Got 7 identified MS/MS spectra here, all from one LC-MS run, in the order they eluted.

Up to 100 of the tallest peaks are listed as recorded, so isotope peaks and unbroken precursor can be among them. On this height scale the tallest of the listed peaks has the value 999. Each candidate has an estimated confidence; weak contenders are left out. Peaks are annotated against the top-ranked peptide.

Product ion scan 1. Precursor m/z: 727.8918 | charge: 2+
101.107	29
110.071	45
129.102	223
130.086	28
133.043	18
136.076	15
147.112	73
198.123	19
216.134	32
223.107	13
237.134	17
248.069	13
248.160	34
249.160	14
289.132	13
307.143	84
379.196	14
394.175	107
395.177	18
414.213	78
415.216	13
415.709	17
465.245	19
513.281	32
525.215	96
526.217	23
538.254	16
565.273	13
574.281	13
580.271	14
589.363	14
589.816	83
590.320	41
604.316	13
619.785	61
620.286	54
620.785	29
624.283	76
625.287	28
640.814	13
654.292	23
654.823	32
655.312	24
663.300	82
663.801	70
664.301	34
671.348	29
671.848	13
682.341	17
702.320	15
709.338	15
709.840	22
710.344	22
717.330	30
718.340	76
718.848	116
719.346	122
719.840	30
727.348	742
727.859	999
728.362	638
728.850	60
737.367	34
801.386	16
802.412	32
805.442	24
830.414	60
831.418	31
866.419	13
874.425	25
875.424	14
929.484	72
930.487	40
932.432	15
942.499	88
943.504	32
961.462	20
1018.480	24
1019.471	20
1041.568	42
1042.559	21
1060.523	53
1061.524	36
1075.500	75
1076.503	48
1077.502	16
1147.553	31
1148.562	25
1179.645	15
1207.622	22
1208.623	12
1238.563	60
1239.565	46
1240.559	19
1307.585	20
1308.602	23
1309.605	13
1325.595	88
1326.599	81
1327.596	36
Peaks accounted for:
- 147.11: y1 +K
- 248.16: y2 +T
- 589.36: y5 +KNV
- 805.44: y7 +TD
- 942.50: y8 +H
- 1041.57: y9 +V
- 589.82: y10^2+ +H
- 671.35: y11^2+ +Y
- 414.21: b3 +IYH
- 513.28: b4 +V
- 866.42: b7 +HTD
- 1207.62: b10 +KNV
- 604.32: b10^2+
- 129.10: y1-H2O
- 130.09: y1-NH3
- 249.16: a2
- 101.11: imm. K
- 110.07: imm. H
- 136.08: imm. Y
- 415.22: b3 13C
- 590.32: y10^2+ 13C
- 671.85: y11^2+ 13C
- 943.50: y8 13C
- 1208.62: b10 13C
Peptide candidates:
#1 IYHVHTDKNVTK, confident
Calculated mass: 1453.7678 Da
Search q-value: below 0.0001
Likely interfering peptide: KSYGGSHIVMSC(+57.02)K, charge 2, m/z 727.35; its peaks: b2 216.13, y2 307.14, b3 379.20, y3 394.18, y4 525.22, b6 580.27, y5 624.28, b7 717.33, y6 737.37, b8 830.41, y7 874.43, b9 929.48, y8 961.46, y9 1018.48, b10 1060.52, y10 1075.50, b11 1147.55, y11 1238.56, b12 1307.59, y12 1325.60

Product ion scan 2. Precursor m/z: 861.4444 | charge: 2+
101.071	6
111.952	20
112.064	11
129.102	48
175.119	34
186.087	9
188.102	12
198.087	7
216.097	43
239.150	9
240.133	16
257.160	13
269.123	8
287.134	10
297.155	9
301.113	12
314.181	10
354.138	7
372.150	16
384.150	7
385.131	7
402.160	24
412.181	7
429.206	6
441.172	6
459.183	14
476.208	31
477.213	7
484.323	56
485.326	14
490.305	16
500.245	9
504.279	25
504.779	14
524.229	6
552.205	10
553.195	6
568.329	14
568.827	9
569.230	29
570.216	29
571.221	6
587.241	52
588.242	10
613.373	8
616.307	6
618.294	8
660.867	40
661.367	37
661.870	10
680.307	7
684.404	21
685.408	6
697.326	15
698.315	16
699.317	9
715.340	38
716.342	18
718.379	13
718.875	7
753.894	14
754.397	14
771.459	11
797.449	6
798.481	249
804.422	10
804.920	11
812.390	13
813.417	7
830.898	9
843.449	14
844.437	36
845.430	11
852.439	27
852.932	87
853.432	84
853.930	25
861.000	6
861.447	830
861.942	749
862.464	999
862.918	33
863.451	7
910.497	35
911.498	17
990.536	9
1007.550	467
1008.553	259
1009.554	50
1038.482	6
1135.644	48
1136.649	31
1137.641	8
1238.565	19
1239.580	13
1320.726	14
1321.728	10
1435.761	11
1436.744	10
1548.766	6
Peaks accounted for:
- 175.12: y1 +R
- 484.32: y4 +PLV
- 684.40: y6 +AE
- 910.50: y8 +PE
- 1007.55: y9 +P
- 504.28: y9^2+
- 1135.64: y10 +K
- 568.33: y10^2+
- 1320.73: y12 +GQ
- 660.87: y12^2+
- 1435.76: y13 +D
- 718.38: y13^2+
- 753.89: y14^2+ +A
- 804.42: y15^2+ +T
- 216.10: b2 +NT
- 287.13: b3 +A
- 402.16: b4 +D
- 459.18: b5 +G
- 587.24: b6 +Q
- 715.34: b7 +K
- 812.39: b8 +P
- 1038.48: b10 +PE
- 1238.57: b12 +AE
- 257.16: y2-NH3
- 198.09: b2-H2O
- 269.12: b3-H2O
- 384.15: b4-H2O
- 385.13: b4-NH3
- 441.17: b5-H2O
- 569.23: b6-H2O
- 570.22: b6-NH3
- 697.33: b7-H2O
- 698.32: b7-NH3
- 188.10: a2
- 852.44: precursor-H2O^2+
- 852.93: precursor-NH3^2+
- 861.45: precursor^2+
- 186.09: internal-GQ
- 301.11: internal-DGQ
- 314.18: internal-GQK
- 372.15: internal-ADGQ
- 429.21: internal-DGQK
- 101.07: imm. Q
- 485.33: y4 13C
- 504.78: y9^2+ 13C
- 568.83: y10^2+ 13C
- 571.22: b6-NH3 13C
- 588.24: b6 13C
- 661.37: y12^2+ 13C
- 661.87: y12^2+ 13C2
- 685.41: y6 13C
- 699.32: b7-NH3 13C
- 716.34: b7 13C
- 718.88: y13^2+ 13C
- 754.40: y14^2+ 13C
- 804.92: y15^2+ 13C
- 853.43: precursor-NH3^2+ 13C
- 853.93: precursor-NH3^2+ 13C2
- 861.94: precursor^2+ 13C
- 911.50: y8 13C
- 1008.55: y9 13C
- 1009.55: y9 13C2
- 1136.65: y10 13C
- 1321.73: y12 13C
Peptide candidates:
#1 NTADGQKPPEAEPLVR, confident
Calculated mass: 1720.8744 Da
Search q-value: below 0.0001

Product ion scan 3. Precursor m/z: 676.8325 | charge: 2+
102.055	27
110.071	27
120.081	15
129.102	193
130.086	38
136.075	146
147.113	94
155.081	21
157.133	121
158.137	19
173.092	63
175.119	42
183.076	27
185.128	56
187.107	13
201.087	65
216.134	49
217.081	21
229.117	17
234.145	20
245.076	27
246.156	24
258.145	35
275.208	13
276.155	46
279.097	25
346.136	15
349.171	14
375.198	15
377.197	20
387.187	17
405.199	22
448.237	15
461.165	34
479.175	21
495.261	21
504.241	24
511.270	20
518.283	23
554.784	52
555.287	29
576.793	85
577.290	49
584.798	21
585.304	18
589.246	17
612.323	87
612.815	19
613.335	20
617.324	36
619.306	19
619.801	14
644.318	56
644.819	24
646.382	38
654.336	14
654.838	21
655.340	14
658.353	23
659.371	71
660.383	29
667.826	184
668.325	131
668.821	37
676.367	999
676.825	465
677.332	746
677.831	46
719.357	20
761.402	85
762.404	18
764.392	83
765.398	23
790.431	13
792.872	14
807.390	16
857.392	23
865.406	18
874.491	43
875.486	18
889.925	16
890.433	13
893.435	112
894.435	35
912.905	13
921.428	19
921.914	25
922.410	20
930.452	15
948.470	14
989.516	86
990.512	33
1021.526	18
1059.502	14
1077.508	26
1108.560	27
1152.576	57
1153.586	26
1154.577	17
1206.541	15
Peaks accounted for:
- 147.11: y1 +K
- 276.16: y2 +E
- 405.20: y3 +E
- 518.28: y4 +I
- 646.38: y5 +K
- 761.40: y6 +D
- 874.49: y7 +I
- 989.52: y8 +D
- 495.26: y8^2+
- 1152.58: y9 +Y
- 576.79: y9^2+
- 201.09: b2 +EA
- 479.18: b4 +YD
- 948.47: b8
- 1077.51: b9 +E
- 1206.54: b10 +E
- 129.10: y1-H2O
- 130.09: y1-NH3
- 258.15: y2-H2O
- 387.19: y3-H2O
- 183.08: b2-H2O
- 346.14: b3-H2O
- 461.17: b4-H2O
- 930.45: b8-H2O
- 1059.50: b9-H2O
- 102.06: a1
- 173.09: a2
- 667.83: precursor-H2O^2+
- 229.12: internal-DI
- 279.10: internal-YD
- 136.08: imm. Y
- 577.29: y9^2+ 13C
- 668.33: precursor-H2O^2+ 13C
- 668.82: precursor-H2O^2+ 13C2
- 762.40: y6 13C
- 990.51: y8 13C
- 1153.59: y9 13C
Peptide candidates:
#1 EAYDIDKIEEK, confident
Calculated mass: 1351.6507 Da
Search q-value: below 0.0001

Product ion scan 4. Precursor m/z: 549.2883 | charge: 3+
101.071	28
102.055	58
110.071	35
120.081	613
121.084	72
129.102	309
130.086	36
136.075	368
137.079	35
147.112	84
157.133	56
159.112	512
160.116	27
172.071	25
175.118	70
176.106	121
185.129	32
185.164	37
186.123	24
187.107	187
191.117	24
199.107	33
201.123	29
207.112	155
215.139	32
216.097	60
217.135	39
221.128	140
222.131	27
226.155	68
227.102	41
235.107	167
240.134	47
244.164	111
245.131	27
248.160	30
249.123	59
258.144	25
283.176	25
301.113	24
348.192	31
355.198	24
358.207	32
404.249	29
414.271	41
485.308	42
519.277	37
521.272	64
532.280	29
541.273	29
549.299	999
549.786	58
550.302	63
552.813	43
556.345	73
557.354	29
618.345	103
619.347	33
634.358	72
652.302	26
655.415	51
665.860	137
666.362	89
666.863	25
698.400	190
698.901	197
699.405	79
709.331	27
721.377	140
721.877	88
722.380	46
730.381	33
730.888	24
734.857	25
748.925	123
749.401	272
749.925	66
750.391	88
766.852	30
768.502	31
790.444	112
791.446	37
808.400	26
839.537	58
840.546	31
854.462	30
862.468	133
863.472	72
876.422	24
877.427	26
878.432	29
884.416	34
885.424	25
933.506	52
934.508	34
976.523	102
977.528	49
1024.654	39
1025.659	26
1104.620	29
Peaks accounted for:
- 147.11: y1 +K
- 244.16: y2 +P
- 358.21: y3 +N
- 521.27: y4 +Y
- 634.36: y5 +I
- 790.44: y7 +GV
- 976.52: y8 +W
- 1104.62: y9 +K
- 552.81: y9^2+
- 665.86: y11^2+ +PE
- 730.38: y12^2+ +E
- 187.11: b2 +SV
- 129.10: y1-H2O
- 130.09: y1-NH3
- 226.16: y2-H2O
- 721.38: y12-H2O^2+
- 159.11: a2
- 355.20: internal-PEK
- 541.27: internal-PEKW
- 102.06: imm. E
- 136.08: imm. Y
- 137.08: imm. Y 13C
- 160.12: a2 13C
- 666.36: y11^2+ 13C
- 666.86: y11^2+ 13C2
- 721.88: y12-H2O^2+ 13C
- 722.38: y12-H2O^2+ 13C2
- 730.89: y12^2+ 13C
- 791.45: y7 13C
- 977.53: y8 13C
Peptide candidates:
#1 SVEPEKWGVIYNPK, confident
Calculated mass: 1644.8512 Da
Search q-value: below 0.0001
Likely interfering peptide: FTGNEAGKALVAAGPKL, charge 3, m/z 548.64; its peaks: b2 249.12, y4 414.27, y5 485.31, y6 556.35, y7 655.42, y9 839.54, b9 876.42, y11 1024.65

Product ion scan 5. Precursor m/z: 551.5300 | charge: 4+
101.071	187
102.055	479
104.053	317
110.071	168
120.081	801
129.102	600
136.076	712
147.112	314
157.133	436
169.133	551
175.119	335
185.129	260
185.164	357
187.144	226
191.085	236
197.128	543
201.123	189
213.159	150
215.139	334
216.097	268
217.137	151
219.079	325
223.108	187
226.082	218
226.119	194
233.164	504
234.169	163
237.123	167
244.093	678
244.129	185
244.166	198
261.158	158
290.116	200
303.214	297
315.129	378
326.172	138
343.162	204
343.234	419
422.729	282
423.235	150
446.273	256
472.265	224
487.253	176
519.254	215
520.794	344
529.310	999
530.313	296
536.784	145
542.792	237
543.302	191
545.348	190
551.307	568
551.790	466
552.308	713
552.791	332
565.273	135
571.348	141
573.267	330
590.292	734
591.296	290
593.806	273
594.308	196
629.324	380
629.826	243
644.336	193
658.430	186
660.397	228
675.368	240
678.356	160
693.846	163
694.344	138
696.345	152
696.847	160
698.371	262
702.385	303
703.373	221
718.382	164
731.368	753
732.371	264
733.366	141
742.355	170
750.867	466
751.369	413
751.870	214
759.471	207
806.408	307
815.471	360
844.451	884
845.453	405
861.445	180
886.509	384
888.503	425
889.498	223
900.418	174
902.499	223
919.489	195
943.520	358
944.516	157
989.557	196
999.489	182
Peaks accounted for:
- 175.12: y1 +R
- 303.21: y2 +K
- 529.31: y4 +PE
- 644.34: y5 +D
- 731.37: y6 +S
- 844.45: y7 +L
- 422.73: y7^2+
- 943.52: y8 +V
- 472.27: y8^2+
- 536.78: y9^2+ +E
- 593.81: y10^2+ +N
- 629.32: y11^2+ +A
- 693.85: y12^2+ +E
- 750.87: y13^2+ +N
- 244.13: b2 +DK
- 519.25: b4 +FQ
- 590.29: b5 +A
- 703.37: b6 +I
- 742.36: y13-NH3^2+
- 226.12: b2-H2O
- 573.27: b5-NH3
- 999.49: b9-H2O
- 315.13: internal-NEA
- 343.16: internal-NEV
- 101.07: imm. Q
- 102.06: imm. E
- 120.08: imm. F
- 423.24: y7^2+ 13C
- 530.31: y4 13C
- 591.30: b5 13C
- 594.31: y10^2+ 13C
- 629.83: y11^2+ 13C
- 694.34: y12^2+ 13C
- 732.37: y6 13C
- 751.37: y13^2+ 13C
- 751.87: y13^2+ 13C2
- 845.45: y7 13C
- 944.52: y8 13C
Peptide candidates:
#1 DKFQAINEANEVLSDPEKR, confident
Calculated mass: 2202.0917 Da
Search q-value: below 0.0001

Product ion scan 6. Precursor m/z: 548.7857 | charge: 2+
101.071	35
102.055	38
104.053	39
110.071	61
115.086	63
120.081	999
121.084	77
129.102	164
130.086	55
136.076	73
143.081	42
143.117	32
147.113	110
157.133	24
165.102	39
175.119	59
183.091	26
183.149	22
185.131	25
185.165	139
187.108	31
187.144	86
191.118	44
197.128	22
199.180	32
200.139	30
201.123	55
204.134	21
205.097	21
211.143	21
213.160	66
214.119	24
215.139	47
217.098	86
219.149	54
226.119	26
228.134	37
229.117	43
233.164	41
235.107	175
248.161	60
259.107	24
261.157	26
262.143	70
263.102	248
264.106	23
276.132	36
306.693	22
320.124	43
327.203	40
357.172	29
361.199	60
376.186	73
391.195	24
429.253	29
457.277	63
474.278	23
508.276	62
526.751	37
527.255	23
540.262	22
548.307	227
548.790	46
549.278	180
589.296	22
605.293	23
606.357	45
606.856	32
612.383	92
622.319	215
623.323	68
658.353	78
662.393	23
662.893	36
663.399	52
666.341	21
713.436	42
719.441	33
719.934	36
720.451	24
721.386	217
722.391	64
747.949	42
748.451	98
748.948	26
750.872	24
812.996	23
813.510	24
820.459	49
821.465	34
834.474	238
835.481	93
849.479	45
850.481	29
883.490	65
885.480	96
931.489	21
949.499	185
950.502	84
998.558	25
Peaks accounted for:
- 147.11: y1 +K
- 508.28: y4 +FVD
- 622.32: y5 +N
- 721.39: y6 +V
- 361.20: y6^2+
- 834.47: y7 +L
- 949.50: y8 +D
- 263.10: b2 +FD
- 376.19: b3 +L
- 589.30: b5 +VN
- 129.10: y1-H2O
- 130.09: y1-NH3
- 605.29: y5-NH3
- 931.49: y8-H2O
- 235.11: a2
- 548.79: precursor^2+
- 185.17: internal-LV-CO
- 201.12: internal-DL-CO
- 213.16: internal-LV
- 214.12: internal-VN
- 229.12: internal-DL
- 327.20: internal-LVN
- 120.08: imm. F
- 121.08: imm. F 13C
- 264.11: b2 13C
- 623.32: y5 13C
- 722.39: y6 13C
- 835.48: y7 13C
- 950.50: y8 13C
Peptide candidates:
#1 FDLVNFVDK, confident
Calculated mass: 1095.5601 Da
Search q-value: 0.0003

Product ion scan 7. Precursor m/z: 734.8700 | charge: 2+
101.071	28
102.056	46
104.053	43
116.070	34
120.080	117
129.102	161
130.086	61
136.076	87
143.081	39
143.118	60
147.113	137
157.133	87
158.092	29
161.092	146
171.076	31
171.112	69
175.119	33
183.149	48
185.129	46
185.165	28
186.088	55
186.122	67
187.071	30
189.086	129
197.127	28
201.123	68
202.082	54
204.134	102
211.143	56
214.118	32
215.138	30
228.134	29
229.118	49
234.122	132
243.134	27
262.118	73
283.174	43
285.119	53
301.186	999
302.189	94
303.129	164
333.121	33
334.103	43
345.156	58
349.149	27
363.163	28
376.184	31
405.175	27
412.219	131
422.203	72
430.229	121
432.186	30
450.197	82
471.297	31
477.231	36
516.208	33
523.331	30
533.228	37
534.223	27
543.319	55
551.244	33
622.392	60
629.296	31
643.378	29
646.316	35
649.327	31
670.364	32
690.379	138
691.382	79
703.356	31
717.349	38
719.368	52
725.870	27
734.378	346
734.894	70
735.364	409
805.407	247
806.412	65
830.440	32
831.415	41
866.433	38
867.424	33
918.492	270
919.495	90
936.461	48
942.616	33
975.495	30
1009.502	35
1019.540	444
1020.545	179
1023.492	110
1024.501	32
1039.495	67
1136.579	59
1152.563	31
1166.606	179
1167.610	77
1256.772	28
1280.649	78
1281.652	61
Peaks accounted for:
- 147.11: y1 +K
- 204.13: y2 +G
- 301.19: y3 +P
- 430.23: y4 +E
- 690.38: y6 +FL
- 805.41: y7 +D
- 918.49: y8 +L
- 1019.54: y9 +T
- 1166.61: y10 +F
- 1280.65: y11 +N
- 189.09: b2 +TS
- 303.13: b3 +N
- 450.20: b4 +F
- 551.24: b5 +T
- 129.10: y1-H2O
- 130.09: y1-NH3
- 186.12: y2-H2O
- 283.17: y3-H2O
- 412.22: y4-H2O
- 171.08: b2-H2O
- 285.12: b3-H2O
- 432.19: b4-H2O
- 534.22: b5-NH3
- 646.32: b6-H2O
- 161.09: a2
- 422.20: a4
- 197.13: internal-TL-H2O
- 201.12: internal-LD-CO
- 202.08: internal-SN
- 215.14: internal-TL
- 229.12: internal-LD
- 234.12: internal-NF-CO
- 243.13: internal-LE
- 262.12: internal-NF
- 345.16: internal-NFT-H2O
- 349.15: internal-SNF
- 363.16: internal-NFT
- 376.18: internal-LDF
- 477.23: internal-FTLD
- 102.06: imm. E
- 120.08: imm. F
- 302.19: y3 13C
- 691.38: y6 13C
- 806.41: y7 13C
- 919.50: y8 13C
- 1020.55: y9 13C
- 1167.61: y10 13C
- 1281.65: y11 13C
Peptide candidates:
#1 TSNFTLDFLEPGK, confident
Calculated mass: 1467.7246 Da
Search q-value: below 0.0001

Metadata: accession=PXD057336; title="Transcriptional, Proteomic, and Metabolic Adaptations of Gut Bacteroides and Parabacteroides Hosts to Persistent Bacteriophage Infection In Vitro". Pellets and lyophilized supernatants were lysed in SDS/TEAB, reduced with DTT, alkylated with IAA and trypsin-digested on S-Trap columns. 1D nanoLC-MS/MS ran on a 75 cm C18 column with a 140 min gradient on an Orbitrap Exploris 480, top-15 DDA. Proteins were cut into peptides with trypsin. Spectra were acquired by HCD fragmentation; the instrument was Orbitrap Exploris 480.